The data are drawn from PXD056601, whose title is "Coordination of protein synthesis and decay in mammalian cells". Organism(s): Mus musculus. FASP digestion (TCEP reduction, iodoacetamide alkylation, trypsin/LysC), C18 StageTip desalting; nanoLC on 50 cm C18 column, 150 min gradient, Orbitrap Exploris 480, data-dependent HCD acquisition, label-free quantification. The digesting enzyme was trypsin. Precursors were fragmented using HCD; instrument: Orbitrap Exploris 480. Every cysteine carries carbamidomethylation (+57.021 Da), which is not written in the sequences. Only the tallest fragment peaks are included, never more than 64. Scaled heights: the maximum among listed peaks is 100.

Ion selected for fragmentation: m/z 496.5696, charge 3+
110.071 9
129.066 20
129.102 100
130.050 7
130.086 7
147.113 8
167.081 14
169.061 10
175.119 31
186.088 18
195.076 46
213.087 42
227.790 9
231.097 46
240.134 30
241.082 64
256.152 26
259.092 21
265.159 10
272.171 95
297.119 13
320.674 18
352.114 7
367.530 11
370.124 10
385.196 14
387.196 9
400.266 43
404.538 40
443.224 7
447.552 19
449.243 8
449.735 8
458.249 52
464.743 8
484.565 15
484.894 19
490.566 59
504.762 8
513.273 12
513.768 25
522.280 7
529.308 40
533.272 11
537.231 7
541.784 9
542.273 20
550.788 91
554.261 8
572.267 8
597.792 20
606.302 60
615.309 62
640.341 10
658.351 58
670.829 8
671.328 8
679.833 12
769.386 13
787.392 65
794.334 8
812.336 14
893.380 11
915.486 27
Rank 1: EEEGQKEEEKPR
ID confidence: 99%
Chemical formula: C60H98N18O26
Precursor mass error: -2.0 ppm
Explained intensity: 68%
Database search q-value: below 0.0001
Protein: PC4 and SFRS1-interacting protein (Psip1, Q99JF8)
Precursor neutral mass: 1486.687 Da
Residues the ladder does not order: none
Fragment annotation: y1 (175.119), int GQ (186.088), a2 (231.097), b2-H2O (241.082), y4-H2O²⁺ (256.152), b2 (259.092), y4²⁺ (265.159), y2 (272.171), y5-H2O²⁺ (320.674), y9³⁺ (367.530), b3-H2O (370.124), y6-H2O²⁺ (385.196), y3 (400.266), int EGQK (443.224), y7-H2O²⁺ (449.243), y7-NH3²⁺ (449.735), y7²⁺ (458.249), precursor-H2O³⁺ (490.566), y8-H2O²⁺ (513.273), y8-NH3²⁺ (513.768), y8²⁺ (522.280), y4 (529.308), y9-H2O²⁺ (541.784), y9-NH3²⁺ (542.273), y9²⁺ (550.788), y10-H2O²⁺ (606.302), y10²⁺ (615.309), y5-H2O (640.341), y5 (658.351), y11-H2O²⁺ (670.829), y11-H2O²⁺ isotope (671.328), y11²⁺ (679.833), y6-H2O (769.386), y6 (787.392), b7-H2O (812.336), y7 (915.486)